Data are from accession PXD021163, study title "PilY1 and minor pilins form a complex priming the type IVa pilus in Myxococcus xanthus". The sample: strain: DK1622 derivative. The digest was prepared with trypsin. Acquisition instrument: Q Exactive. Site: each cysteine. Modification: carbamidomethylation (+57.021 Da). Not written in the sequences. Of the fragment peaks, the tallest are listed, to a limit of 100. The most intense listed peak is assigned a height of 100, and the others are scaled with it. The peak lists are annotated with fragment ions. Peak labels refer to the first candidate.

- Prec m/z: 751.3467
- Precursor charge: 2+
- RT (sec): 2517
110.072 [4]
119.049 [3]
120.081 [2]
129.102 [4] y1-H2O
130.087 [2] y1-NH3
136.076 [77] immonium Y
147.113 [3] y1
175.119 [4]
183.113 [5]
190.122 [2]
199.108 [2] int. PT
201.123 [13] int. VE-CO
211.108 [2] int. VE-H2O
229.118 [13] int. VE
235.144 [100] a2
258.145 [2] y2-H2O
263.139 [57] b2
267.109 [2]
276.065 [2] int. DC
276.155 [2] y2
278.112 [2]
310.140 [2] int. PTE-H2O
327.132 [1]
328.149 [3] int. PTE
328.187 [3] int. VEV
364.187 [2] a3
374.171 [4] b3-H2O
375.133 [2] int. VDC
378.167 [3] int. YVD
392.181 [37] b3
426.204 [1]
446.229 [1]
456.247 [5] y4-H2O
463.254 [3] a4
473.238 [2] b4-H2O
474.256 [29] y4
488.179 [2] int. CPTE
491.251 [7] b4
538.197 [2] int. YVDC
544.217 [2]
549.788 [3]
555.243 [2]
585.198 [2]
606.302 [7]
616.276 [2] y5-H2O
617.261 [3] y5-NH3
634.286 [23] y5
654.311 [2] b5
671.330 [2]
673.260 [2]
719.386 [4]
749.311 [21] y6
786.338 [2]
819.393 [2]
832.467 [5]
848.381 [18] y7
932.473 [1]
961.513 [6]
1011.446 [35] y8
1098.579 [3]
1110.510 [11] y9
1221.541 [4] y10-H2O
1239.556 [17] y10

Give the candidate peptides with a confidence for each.
YVEVYVDCPTEK
Match probability: 99%

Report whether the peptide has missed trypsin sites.
None.

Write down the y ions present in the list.
y1, y2, y4, y5, y6, y7, y8, y9 and y10.